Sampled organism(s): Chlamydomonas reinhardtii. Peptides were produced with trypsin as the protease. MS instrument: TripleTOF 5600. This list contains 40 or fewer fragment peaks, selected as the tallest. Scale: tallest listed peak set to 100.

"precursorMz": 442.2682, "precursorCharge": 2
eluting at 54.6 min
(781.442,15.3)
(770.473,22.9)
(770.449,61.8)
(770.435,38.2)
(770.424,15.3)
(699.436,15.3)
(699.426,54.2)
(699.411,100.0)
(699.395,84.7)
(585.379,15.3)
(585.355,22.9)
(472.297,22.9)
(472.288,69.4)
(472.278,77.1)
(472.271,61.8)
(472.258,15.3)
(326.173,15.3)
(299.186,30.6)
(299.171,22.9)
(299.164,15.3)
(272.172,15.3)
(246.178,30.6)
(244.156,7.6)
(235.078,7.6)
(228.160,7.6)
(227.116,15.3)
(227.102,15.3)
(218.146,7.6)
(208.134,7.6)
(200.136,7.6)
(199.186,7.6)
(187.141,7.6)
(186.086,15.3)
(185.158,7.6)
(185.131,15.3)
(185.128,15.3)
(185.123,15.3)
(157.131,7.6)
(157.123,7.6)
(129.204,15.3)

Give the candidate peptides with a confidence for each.
LANLPEVK, secure, 99%

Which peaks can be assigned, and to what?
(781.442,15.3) [?]
(770.473,22.9) [?]
(770.449,61.8) [?]
(770.435,38.2) [y7]
(770.424,15.3) [?]
(699.436,15.3) [?]
(699.426,54.2) [?]
(699.411,100.0) [y6]
(699.395,84.7) [?]
(585.379,15.3) [?]
(585.355,22.9) [y5]
(472.297,22.9) [?]
(472.288,69.4) [?]
(472.278,77.1) [y4]
(472.271,61.8) [?]
(472.258,15.3) [?]
(326.173,15.3) [?]
(299.186,30.6) [?]
(299.171,22.9) [b3]
(299.164,15.3) [?]
(272.172,15.3) [?]
(246.178,30.6) [y2]
(244.156,7.6) [?]
(235.078,7.6) [?]
(228.160,7.6) [?]
(227.116,15.3) [?]
(227.102,15.3) [?]
(218.146,7.6) [?]
(208.134,7.6) [?]
(200.136,7.6) [?]
(199.186,7.6) [?]
(187.141,7.6) [?]
(186.086,15.3) [?]
(185.158,7.6) [?]
(185.131,15.3) [?]
(185.128,15.3) [b2]
(185.123,15.3) [?]
(157.131,7.6) [a2]
(157.123,7.6) [?]
(129.204,15.3) [?]

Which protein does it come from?
ribose-5-phosphate isomerase (CHLRE_03g187450v5, A8IRQ1), residues 183 to 190.

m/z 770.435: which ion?
Ion y7 is the peak at m/z 770.435: the last 7 residues (ANLPEVK), charge 1+.

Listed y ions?
y2, y4, y5, y6 and y7.

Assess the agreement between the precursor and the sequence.
theoretical_mz=442.2660; error=+5.0 ppm.